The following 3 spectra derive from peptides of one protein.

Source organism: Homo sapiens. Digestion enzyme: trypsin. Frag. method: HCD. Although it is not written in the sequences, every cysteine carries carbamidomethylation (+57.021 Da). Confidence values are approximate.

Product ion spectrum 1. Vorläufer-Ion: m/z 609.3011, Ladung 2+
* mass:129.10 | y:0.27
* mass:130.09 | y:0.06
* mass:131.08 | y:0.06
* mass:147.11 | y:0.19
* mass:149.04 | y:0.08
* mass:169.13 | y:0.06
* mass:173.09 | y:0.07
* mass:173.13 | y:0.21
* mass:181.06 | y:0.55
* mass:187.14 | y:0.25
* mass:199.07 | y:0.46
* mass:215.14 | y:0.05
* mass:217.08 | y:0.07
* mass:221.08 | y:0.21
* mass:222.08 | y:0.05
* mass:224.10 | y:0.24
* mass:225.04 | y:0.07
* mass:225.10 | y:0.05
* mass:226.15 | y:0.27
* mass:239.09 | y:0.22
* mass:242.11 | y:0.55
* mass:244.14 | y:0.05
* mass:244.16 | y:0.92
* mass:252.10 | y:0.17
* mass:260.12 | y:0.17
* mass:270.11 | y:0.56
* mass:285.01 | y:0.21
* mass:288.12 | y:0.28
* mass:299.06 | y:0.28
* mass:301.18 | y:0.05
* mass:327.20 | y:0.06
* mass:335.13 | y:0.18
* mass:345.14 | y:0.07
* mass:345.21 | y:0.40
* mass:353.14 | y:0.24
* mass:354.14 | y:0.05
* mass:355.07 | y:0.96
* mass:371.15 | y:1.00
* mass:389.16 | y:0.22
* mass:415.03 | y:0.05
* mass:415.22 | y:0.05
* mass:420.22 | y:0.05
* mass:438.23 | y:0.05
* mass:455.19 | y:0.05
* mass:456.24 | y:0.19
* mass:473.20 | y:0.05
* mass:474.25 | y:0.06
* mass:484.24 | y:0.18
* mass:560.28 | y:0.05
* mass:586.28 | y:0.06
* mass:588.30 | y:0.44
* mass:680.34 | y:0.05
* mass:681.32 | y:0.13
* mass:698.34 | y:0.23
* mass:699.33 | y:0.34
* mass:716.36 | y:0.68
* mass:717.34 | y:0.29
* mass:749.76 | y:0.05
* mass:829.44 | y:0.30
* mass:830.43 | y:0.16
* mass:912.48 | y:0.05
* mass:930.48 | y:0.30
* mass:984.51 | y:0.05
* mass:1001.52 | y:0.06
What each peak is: [(129.10, "y1-H2O"), (130.09, "y1-NH3"), (147.11, "y1"), (173.09, "int. AT"), (187.14, "int. TI-CO"), (199.07, "b2-H2O"), (215.14, "int. TI"), (217.08, "b2"), (226.15, "y2-H2O"), (244.16, "y2"), (260.12, "a3"), (270.11, "b3-H2O"), (288.12, "b3"), (327.20, "y3-H2O"), (345.14, "int. NET"), (345.21, "y3"), (371.15, "b4-H2O"), (389.16, "b4"), (415.22, "y7²⁺"), (456.24, "y4-H2O"), (473.20, "int. QNET"), (474.25, "y4"), (484.24, "b5-H2O"), (588.30, "y5"), (698.34, "y6-H2O"), (699.33, "y6-NH3"), (716.36, "y6"), (829.44, "y7"), (912.48, "y8-H2O"), (930.48, "y8"), (1001.52, "y9")]
Ranked matches: {"[+42.0106]-SSATIQNETPK": "99%"}

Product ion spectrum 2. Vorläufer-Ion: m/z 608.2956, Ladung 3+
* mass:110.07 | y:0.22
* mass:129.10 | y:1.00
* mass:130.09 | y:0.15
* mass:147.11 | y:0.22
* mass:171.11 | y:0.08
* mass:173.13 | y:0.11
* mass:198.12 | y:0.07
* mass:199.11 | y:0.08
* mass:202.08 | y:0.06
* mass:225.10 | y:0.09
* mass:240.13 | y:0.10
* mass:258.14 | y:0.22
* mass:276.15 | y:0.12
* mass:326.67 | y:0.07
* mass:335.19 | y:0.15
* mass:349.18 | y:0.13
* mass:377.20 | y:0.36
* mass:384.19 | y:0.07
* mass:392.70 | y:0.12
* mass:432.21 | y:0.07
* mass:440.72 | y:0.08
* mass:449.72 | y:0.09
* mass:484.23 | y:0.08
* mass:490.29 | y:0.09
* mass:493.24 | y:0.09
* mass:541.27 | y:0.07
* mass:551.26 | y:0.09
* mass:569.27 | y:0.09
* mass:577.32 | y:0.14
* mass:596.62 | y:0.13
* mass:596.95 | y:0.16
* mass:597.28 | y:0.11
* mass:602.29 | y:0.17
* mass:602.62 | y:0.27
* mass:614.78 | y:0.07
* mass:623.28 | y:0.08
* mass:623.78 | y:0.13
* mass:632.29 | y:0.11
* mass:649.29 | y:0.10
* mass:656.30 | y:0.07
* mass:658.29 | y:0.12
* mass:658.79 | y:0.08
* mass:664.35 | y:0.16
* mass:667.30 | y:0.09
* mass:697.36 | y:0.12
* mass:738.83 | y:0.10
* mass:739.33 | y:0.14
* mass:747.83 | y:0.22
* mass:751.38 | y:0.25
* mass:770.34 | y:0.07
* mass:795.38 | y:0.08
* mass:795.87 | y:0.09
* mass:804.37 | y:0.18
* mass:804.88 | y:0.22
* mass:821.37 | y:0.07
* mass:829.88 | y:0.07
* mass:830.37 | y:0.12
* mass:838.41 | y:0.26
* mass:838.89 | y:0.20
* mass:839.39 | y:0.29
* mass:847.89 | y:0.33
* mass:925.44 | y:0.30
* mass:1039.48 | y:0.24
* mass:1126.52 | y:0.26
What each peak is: [(110.07, "imm(H)"), (129.10, "y1-H2O"), (130.09, "y1-NH3"), (147.11, "y1"), (171.11, "int. LG"), (198.12, "b2-H2O"), (199.11, "b2-NH3"), (202.08, "int. SN"), (225.10, "int. SH"), (258.14, "y2-H2O"), (276.15, "y2"), (349.18, "b7²⁺"), (377.20, "y3"), (392.70, "b8²⁺"), (440.72, "b9-H2O²⁺"), (449.72, "b9²⁺"), (484.23, "b10-H2O²⁺"), (490.29, "y4"), (493.24, "b10²⁺"), (577.32, "y5"), (602.29, "precursor-H2O³⁺"), (602.62, "precursor-NH3³⁺"), (614.78, "b13-H2O²⁺"), (623.28, "y12-H2O²⁺"), (623.78, "b13²⁺"), (632.29, "y12²⁺"), (658.29, "b14-H2O²⁺"), (658.79, "b14-NH3²⁺"), (664.35, "y6"), (667.30, "b14²⁺"), (697.36, "b7"), (738.83, "y15-H2O²⁺"), (739.33, "y15-H2O²⁺ M+1"), (747.83, "y15²⁺"), (751.38, "y7"), (795.87, "y16-NH3²⁺"), (804.37, "y16²⁺"), (804.88, "y16²⁺ M+1"), (829.88, "b17-H2O²⁺"), (830.37, "b17-NH3²⁺"), (838.41, "y8"), (838.89, "b17²⁺"), (839.39, "b17²⁺ M+1"), (847.89, "y17²⁺"), (925.44, "y9"), (1039.48, "y10"), (1126.52, "y11")]
Ranked matches: {"KSLGSSHSNSSSSSLTEK": "99%"}

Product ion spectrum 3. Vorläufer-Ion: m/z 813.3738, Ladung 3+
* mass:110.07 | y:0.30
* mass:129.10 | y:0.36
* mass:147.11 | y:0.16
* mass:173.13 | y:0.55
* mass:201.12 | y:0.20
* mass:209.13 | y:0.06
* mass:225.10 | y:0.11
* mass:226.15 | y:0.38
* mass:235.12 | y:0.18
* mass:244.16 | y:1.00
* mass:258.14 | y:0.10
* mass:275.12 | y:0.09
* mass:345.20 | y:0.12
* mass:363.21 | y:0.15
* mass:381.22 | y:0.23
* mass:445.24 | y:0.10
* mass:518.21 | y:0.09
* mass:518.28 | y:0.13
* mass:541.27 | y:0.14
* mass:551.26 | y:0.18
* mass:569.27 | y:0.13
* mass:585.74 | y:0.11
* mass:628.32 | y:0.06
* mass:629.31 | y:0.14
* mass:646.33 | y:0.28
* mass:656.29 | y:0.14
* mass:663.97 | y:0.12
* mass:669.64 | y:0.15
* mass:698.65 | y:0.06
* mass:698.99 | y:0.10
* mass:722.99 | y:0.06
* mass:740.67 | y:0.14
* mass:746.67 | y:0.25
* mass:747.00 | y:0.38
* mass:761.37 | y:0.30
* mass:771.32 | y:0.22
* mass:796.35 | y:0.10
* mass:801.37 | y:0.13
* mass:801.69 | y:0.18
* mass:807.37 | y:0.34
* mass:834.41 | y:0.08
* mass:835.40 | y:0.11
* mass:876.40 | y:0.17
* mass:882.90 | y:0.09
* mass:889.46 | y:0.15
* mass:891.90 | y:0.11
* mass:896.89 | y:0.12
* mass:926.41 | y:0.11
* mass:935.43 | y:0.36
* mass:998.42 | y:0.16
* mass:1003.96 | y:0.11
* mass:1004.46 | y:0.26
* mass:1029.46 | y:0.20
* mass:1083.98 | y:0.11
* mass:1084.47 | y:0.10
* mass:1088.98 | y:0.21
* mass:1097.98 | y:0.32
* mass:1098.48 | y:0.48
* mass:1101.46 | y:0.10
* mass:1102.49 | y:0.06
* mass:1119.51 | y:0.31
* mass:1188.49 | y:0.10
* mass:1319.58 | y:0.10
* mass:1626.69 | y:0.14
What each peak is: [(110.07, "imm(H)"), (129.10, "y1-H2O"), (147.11, "y1"), (173.13, "a2"), (201.12, "b2"), (225.10, "int. SH"), (226.15, "y2-H2O"), (235.12, "int. HP"), (244.16, "y2"), (258.14, "b3"), (275.12, "int. HH"), (363.21, "y3-H2O"), (381.22, "y3"), (445.24, "y7²⁺"), (518.21, "int. DQHH"), (518.28, "y4"), (541.27, "a6"), (551.26, "b6-H2O"), (569.27, "b6"), (629.31, "y5-NH3"), (646.33, "y5"), (656.29, "b7"), (746.67, "y21³⁺"), (747.00, "y21³⁺ M+1"), (761.37, "y6"), (771.32, "b8"), (807.37, "precursor-H2O³⁺"), (834.41, "y15²⁺"), (882.90, "y16-H2O²⁺"), (889.46, "y7"), (891.90, "y16²⁺"), (896.89, "b18²⁺"), (926.41, "y17-H2O²⁺"), (935.43, "y17²⁺"), (1003.96, "y18²⁺"), (1029.46, "b20²⁺"), (1088.98, "b21-H2O²⁺"), (1097.98, "b21²⁺"), (1098.48, "b21²⁺ M+1"), (1119.51, "y21²⁺"), (1188.49, "b13-H2O"), (1319.58, "b14")]
Ranked matches: {"SLGSSHSN[+0.9840]SSSSSLTEKDQHHPK": "99%"}

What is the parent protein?
Protein FAM76B (FAM76B, Q5HYJ3).

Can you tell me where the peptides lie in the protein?
KSLGSSHSNSSSSSLTEK (147-164), SLGSSHSNSSSSSLTEKDQHHPK (148-170), SSATIQNETPK (207-217).

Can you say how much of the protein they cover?
Sequence coverage is 10% (35 of 339 residues).